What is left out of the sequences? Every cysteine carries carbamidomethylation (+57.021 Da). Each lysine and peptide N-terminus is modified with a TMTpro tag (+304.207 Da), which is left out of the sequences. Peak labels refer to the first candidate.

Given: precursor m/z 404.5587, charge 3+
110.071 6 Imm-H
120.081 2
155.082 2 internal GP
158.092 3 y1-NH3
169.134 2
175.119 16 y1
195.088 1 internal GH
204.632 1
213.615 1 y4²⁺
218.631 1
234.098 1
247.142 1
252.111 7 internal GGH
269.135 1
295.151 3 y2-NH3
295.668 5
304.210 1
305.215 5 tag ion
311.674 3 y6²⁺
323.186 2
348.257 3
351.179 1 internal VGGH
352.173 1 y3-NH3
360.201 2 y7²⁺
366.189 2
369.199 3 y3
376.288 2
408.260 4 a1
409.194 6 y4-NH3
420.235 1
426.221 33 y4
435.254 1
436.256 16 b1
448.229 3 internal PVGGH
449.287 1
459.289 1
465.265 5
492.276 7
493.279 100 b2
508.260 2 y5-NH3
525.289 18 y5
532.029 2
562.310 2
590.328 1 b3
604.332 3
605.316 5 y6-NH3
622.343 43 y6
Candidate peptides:
1. MGPPVGGHR [0.99]
Mods: only the fixed ones
Precursor error: -1.9 ppm
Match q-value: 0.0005
Source protein: Heterogeneous nuclear ribonucleoprotein L (HNRNPL, P14866)
Residues: 345-353
Species: Homo sapiens

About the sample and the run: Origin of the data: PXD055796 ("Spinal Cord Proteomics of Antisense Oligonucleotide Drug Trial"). The specimen is from Homo sapiens. Digest: trypsin. Spectra were acquired by HCD fragmentation; the instrument was Orbitrap Astral.